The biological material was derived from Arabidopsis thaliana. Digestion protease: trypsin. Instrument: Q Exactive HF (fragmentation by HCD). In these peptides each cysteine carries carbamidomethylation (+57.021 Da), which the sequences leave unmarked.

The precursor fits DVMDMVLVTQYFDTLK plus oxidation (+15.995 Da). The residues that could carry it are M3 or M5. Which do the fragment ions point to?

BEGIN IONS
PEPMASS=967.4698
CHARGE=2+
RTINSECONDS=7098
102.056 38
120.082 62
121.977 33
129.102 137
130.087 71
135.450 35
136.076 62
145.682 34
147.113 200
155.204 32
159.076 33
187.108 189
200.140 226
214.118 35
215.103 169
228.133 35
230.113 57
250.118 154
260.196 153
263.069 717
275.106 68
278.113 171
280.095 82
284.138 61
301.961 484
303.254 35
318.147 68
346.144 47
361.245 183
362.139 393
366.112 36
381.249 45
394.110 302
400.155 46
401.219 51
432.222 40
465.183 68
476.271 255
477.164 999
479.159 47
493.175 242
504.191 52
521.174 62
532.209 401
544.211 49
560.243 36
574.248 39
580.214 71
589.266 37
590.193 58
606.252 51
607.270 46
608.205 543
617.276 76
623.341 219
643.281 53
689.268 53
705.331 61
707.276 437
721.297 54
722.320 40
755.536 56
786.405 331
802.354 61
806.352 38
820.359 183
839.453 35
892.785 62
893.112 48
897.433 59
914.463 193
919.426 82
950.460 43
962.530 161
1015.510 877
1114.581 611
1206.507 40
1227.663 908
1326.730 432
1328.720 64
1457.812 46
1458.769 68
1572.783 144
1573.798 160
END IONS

The answer is M3, corresponding to DVM[+15.9949]DMVLVTQYFDTLK. The observation of b3 at 362.139 and b4 at 477.164 is consistent with M3 and inconsistent with M5.

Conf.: 99%
Ion assignments: 147.113 = y1, 260.196 = y2, 361.245 = y3, 476.271 = y4, 623.341 = y5, 786.405 = y6, 914.463 = y7, 1015.510 = y8, 1114.581 = y9, 1227.663 = y10, 1326.730 = y11, 215.103 = b2, 362.139 = b3, 477.164 = b4, 608.205 = b5, 707.276 = b6, 820.359 = b7, 919.426 = b8, 129.102 = y1-H2O, 130.087 = y1-NH3, 897.433 = y7-NH3, 544.211 = b5-CH4SO, 590.193 = b5-H2O, 643.281 = b6-CH4SO, 689.268 = b6-H2O, 802.354 = b7-H2O, 187.108 = a2, 580.214 = a5, 230.113 = int(TQ), 263.069 = int(M[+15.9949]D), 346.144 = int(DMV), 394.110 = int(M[+15.9949]DM), 493.175 = int(VM[+15.9949]DM), 120.082 = immonium F, 136.076 = immonium Y